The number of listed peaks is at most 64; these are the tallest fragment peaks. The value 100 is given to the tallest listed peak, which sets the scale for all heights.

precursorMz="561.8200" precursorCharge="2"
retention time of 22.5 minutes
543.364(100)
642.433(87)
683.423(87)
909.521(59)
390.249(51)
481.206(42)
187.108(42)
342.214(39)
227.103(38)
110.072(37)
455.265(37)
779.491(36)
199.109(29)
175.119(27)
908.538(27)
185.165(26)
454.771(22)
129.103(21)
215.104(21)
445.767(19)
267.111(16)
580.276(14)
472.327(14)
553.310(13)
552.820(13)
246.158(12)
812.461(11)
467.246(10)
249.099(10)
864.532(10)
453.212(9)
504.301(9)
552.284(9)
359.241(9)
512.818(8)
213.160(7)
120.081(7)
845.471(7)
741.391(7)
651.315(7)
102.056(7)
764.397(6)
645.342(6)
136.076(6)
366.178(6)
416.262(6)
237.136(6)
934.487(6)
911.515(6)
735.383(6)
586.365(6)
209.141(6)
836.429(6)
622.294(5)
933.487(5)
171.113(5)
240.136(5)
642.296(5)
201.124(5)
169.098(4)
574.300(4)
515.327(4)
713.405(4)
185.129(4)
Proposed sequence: DVEHVALLAR - high
Monoisotopic mass: 1121.6193 Da; Precursor error: +5.5 ppm; Bonds covered: 9 of 9
Ions assigned:
Imm-E 102.06
Imm-H 110.07
int. VA 171.11
y1 175.12
int. AL 185.13
a2 187.11
int. HV-CO 209.14
b2 215.10
int. HV 237.14
y2 246.16
int. EH-H2O 249.10
int. EH 267.11
y3-NH3 342.21
y3 359.24
int. VEH 366.18
y7++ 390.25
y8-H2O++ 445.77
a4 453.21
y8++ 454.77
y4 472.33
b4 481.21
y9++ 504.30
y5 543.36
a5 552.28
p-H2O++ 552.82
p-NH3++ 553.31
b5 580.28
y6 642.43
b6 651.32
b7 764.40
y7 779.49
y8 908.54
Apparently also in the isolation window: VLPEPAVIQR/2 at m/z 561.34, with b2 213.16, y3 416.26, y5 586.37, y6 683.42, y7 812.46, y8 909.52

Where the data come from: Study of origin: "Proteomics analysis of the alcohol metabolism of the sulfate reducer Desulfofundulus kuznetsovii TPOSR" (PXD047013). Species of origin: Desulfofundulus sp. TPOSR. Sample conditions: strain: TPOSR (DSM 110707); genome: GCF_011393055.1; material: cells; treatment: lactate (20 mM) as electron donor; time: mid-exponential phase. Digestion was done with trypsin. Fragmentation was carried out by HCD, with Orbitrap Exploris 480 as the instrument.